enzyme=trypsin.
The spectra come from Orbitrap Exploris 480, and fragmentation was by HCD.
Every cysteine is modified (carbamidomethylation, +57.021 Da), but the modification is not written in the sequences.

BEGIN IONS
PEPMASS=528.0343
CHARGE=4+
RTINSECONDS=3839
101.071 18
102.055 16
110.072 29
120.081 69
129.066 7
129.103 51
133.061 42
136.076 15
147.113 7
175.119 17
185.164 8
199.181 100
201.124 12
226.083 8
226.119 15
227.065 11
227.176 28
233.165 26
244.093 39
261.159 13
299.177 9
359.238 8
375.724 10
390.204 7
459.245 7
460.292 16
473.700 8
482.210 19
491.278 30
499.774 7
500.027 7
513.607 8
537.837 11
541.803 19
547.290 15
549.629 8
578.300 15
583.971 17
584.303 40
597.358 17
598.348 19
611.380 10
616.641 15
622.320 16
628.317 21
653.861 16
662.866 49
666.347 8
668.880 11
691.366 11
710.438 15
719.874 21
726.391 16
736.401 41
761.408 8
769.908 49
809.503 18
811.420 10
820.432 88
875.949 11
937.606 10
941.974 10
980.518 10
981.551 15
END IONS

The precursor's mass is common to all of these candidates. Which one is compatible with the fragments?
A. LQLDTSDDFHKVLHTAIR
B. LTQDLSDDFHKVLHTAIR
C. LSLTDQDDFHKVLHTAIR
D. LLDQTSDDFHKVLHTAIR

Answer: D
b and y ions matched to peaks: 17 for A, 15 for B, 14 for C and 20 for D.

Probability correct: 99%
Labelled peaks: Imm-Q = 101.071, Imm-H = 110.072, Imm-F = 120.081, y1+ = 175.119, a2+ = 199.181, b2+ = 227.176, internal DQ = 244.093, y5++ = 299.177, y3+ = 359.238, y4+ = 460.292, y13+++ = 513.607, y9++ = 537.837, y14+++ = 547.290, b15+++ = 584.303, y5+ = 597.358, y16+++ = 628.317, y11++ = 668.880, y6+ = 710.438, y12++ = 726.391, y13-NH3++ = 761.408, y13++ = 769.908, y7+ = 809.503, y14-H2O++ = 811.420, y14++ = 820.432, b15++ = 875.949, y8+ = 937.606, y16++ = 941.974